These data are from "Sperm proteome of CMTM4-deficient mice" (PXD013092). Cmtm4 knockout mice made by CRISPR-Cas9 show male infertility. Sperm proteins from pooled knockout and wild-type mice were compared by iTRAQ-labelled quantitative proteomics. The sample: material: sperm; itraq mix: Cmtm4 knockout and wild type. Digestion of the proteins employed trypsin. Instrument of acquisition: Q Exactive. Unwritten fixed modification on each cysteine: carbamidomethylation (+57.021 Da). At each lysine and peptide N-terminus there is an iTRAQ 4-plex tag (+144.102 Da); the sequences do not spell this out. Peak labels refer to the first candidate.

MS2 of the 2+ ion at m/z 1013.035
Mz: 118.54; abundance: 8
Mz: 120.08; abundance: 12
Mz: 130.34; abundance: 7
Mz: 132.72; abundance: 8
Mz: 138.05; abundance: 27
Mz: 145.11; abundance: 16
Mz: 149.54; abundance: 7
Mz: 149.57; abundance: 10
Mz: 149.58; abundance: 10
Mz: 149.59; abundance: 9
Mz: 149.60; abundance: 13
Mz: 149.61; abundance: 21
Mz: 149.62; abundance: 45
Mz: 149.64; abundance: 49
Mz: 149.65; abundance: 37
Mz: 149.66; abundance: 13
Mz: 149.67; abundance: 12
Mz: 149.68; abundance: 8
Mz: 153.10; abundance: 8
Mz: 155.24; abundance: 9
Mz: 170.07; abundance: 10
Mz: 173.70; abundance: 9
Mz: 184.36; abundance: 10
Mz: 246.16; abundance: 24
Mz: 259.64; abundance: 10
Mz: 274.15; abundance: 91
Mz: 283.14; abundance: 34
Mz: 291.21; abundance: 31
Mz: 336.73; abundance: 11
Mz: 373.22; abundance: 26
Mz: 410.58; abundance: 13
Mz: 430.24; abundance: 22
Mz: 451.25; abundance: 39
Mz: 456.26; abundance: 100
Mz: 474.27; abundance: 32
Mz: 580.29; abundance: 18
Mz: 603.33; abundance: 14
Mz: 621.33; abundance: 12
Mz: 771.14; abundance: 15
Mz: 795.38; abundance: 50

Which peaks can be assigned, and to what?
291.21 -> y1, 451.25 -> y2, 580.29 -> y3, 795.38 -> y5, 274.15 -> b1, 373.22 -> b2, 474.27 -> b3, 621.33 -> b4, 456.26 -> b3-H2O, 603.33 -> b4-H2O, 246.16 -> a1, 283.14 -> int. PAN, 120.08 -> Imm-F, 145.11 -> cleaved tag

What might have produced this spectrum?
EVTFPANLTISQECK [0.99]